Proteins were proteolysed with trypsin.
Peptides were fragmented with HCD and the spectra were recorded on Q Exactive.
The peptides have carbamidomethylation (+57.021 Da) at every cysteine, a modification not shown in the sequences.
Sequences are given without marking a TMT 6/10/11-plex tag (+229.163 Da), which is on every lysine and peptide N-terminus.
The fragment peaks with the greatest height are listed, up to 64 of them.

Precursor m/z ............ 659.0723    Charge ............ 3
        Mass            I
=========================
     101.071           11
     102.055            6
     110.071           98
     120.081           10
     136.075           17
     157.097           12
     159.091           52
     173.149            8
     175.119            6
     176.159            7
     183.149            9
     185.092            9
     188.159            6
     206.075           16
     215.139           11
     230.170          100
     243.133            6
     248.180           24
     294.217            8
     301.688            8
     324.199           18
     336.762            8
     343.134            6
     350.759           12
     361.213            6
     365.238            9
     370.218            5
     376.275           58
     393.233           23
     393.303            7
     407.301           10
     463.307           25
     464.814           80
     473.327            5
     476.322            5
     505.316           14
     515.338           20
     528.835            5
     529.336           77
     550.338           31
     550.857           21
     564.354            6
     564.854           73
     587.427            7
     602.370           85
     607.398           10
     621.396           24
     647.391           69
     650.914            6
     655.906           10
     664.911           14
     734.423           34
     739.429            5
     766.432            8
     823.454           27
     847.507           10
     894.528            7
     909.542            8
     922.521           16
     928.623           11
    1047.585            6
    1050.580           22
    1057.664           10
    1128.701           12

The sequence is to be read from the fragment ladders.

The precursor ion (m/z 659.0723, charge 3+) has a neutral mass of 1974.195 Da.

y series, C-terminal residue first, counted from water plus a proton (19.018):
y1 376.275: +357.257 = K(+229.16)
y2 463.307: +87.032 = S
y3 550.338: +87.031 = S
y4 647.391: +97.053 = P
y5 734.423: +87.032 = S
y6 847.507: +113.084 = L/I
y8 1047.585: +200.078 = possibly A + E (order not shown)
What remains between the final y ion and the whole peptide (MH+)? 927.62 = residues not identified by this step

Reading from the N-terminal end, the b series starts at a proton (1.007):
b1 587.427: +586.420 = K(+229.16) with the terminal +229.16
b(n) 928.623: +341.196 = residues not identified by this step
b(n) 1057.664: +129.041 = E
b(n) 1128.701: +71.037 = A

Reading, N- to C-terminus: K(341.196 Da)EALSPSSK (unresolved stretches are given as masses). Any L could be I.

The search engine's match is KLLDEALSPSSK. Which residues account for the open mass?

- LLD: calculated 341.195, observed 341.196
Whole peptide: calculated 1974.197 Da, measured 1974.195.

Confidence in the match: very high, 99%
Marked peaks:
* 376.275 = y1
* 463.307 = y2
* 550.338 = y3
* 647.391 = y4
* 324.199 = y4^2+
* 734.423 = y5
* 847.507 = y6
* 1047.585 = y8
* 587.427 = b1
* 294.217 = b1^2+
* 350.759 = b2^2+
* 407.301 = b3^2+
* 928.623 = b4
* 464.814 = b4^2+
* 1057.664 = b5
* 529.336 = b5^2+
* 1128.701 = b6
* 564.854 = b6^2+
* 621.396 = b7^2+
* 664.911 = b8^2+
* 655.906 = b8-18^2+
* 157.097 = SP-28 internal
* 185.092 = SP internal
* 102.055 = imm E
* 230.170 = tag ion